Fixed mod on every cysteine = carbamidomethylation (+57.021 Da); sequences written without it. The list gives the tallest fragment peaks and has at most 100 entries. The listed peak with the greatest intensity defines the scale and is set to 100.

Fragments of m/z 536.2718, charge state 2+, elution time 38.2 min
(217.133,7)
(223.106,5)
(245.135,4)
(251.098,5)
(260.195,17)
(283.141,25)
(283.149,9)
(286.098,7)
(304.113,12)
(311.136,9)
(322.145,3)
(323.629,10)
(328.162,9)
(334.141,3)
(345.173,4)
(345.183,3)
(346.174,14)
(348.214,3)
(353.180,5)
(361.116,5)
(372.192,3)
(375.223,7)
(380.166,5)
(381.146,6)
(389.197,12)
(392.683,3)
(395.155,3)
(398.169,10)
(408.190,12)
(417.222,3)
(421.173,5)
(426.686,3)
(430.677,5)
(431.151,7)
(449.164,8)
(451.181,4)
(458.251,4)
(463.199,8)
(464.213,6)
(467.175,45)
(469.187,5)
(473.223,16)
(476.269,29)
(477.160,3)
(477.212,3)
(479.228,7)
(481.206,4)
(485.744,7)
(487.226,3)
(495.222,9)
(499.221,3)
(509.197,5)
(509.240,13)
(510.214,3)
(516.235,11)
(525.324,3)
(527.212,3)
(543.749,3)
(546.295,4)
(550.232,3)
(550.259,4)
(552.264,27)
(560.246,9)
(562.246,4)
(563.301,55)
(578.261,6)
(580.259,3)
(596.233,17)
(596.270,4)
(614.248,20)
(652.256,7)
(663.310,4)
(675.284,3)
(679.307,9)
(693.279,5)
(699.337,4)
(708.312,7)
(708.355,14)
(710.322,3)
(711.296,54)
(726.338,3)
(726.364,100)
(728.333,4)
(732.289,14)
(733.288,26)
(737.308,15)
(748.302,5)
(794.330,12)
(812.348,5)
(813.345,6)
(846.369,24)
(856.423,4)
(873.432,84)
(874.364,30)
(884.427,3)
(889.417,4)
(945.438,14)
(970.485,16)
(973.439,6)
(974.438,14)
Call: TPFYSTDIK (confidence 99%)
Mass error: +0.6 ppm
Share of listed intensity explained: 49%
Backbone bonds with an ion: 7 of 8
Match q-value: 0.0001
Neutral mass: 1070.529 Da
Order taken from the database: I8-K9
Peak assignments: 260.195 = y2, 304.113 = internal STD, 328.162 = b3-H2O, 346.174 = b3, 375.223 = y3, 398.169 = internal FYS, 408.190 = internal PFY, 467.175 = internal YSTD, 476.269 = y4, 485.744 = y8 2+, 495.222 = internal PFYS, 509.240 = b4, 563.301 = y5, 578.261 = b5-H2O, 596.270 = b5, 679.307 = b6-H2O, 708.355 = y6-H2O, 711.296 = internal PFYSTD, 726.364 = y6, 794.330 = b7-H2O, 812.348 = b7, 873.432 = y7, 970.485 = y8

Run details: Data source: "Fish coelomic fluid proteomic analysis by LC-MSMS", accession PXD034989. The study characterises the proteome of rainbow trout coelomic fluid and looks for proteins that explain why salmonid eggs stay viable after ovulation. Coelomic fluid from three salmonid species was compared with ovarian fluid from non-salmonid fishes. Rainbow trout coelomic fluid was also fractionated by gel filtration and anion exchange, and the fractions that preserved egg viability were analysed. The enzyme used for digestion was trypsin. For these measurements the instrument was timsTOF Pro.